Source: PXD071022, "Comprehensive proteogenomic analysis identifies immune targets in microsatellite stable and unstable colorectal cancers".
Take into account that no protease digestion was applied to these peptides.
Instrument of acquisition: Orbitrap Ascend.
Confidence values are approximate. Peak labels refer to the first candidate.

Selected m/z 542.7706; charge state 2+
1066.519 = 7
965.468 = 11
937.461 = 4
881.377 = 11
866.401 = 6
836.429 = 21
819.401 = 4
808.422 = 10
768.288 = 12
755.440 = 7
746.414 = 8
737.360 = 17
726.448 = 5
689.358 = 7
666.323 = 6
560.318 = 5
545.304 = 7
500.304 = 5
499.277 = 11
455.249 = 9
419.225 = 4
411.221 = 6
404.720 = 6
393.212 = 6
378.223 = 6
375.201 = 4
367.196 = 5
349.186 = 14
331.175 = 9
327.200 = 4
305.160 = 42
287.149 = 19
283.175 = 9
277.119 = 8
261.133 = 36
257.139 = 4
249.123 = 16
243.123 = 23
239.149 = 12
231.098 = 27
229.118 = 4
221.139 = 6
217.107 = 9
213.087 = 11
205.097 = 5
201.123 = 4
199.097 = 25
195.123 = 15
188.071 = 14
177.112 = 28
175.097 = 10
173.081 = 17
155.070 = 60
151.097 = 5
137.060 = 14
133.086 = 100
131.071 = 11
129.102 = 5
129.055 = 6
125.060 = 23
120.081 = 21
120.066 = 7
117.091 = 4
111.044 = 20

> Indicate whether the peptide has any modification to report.
The answer is no.

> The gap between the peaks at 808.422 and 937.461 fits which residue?
The spacing comes out at 129.039. That corresponds to glutamate (E), residue mass 129.043.

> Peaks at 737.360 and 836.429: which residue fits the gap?
Between the peaks lies a gap of 99.069, matching valine (V), for which the residue mass is 99.068.

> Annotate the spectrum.
120.07 y1+; 120.08 Imm-F; 231.10 y2-H2O+; 249.12 a2+; 277.12 b2+; 404.72 y7++; 666.32 b5+; 737.36 b6+; 808.42 y7+; 819.40 b7-NH3+; 836.43 b7+; 937.46 y8+; 965.47 b8+

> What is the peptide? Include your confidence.
FENKFAVET (high, 99%)

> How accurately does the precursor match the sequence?
The calculated m/z comes out at 542.7691, for an error of +2.7 ppm.

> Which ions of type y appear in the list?
y1, y7 and y8.

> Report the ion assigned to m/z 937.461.
The peak at m/z 937.461 is the ion y8+, which here means the last 8 residues (ENKFAVET), charge 1+.

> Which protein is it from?
Integral membrane protein 2B (ITM2B, Q9Y287), residues 254 to 262.